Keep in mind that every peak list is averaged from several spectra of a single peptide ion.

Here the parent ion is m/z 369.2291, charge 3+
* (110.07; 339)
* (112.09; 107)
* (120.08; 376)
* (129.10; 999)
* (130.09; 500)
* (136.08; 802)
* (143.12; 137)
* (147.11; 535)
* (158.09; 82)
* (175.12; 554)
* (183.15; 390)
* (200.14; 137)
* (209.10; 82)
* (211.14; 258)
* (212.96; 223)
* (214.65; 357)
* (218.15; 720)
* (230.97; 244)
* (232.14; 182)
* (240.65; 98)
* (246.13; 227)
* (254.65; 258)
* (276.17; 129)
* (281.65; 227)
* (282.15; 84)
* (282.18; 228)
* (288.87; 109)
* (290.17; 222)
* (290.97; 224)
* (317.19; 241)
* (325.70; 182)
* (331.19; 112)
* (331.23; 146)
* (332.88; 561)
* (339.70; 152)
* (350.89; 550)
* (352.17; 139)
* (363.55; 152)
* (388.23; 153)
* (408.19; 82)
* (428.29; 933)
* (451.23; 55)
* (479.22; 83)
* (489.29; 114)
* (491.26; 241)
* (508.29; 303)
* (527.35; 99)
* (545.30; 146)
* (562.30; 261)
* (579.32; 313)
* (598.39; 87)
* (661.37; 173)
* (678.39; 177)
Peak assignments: [(110.07, "immonium H"), (129.10, "y1-H2O"), (130.09, "y1-NH3"), (147.11, "y1"), (183.15, "int(PI-CO)"), (200.14, "y2-H2O"), (209.10, "int(HA)"), (211.14, "int(PI)"), (214.65, "y4 2+"), (218.15, "y2"), (246.13, "b4-NH3 2+"), (254.65, "b4 2+"), (281.65, "b5-NH3 2+"), (282.15, "b5-NH3 2+ iso1"), (282.18, "int(PIA)"), (290.17, "b5 2+"), (331.19, "b6-NH3 2+"), (331.23, "y3"), (339.70, "b6 2+"), (363.55, "p-NH3 3+"), (388.23, "b7 2+"), (428.29, "y4"), (451.23, "int(LEHA)"), (489.29, "y9 2+"), (491.26, "b4-NH3"), (508.29, "b4"), (527.35, "y5"), (562.30, "b5-NH3"), (579.32, "b5"), (598.39, "y6"), (661.37, "b6-NH3"), (678.39, "b6")]
Top candidate: KLEHAVPIAK
How sure: 0.99
Modifications: none | Calculated mass: 1104.6655 Da | Intensity explained: 63%

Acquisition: Derived from Escherichia coli. The technique used to fragment the peptides was HCD.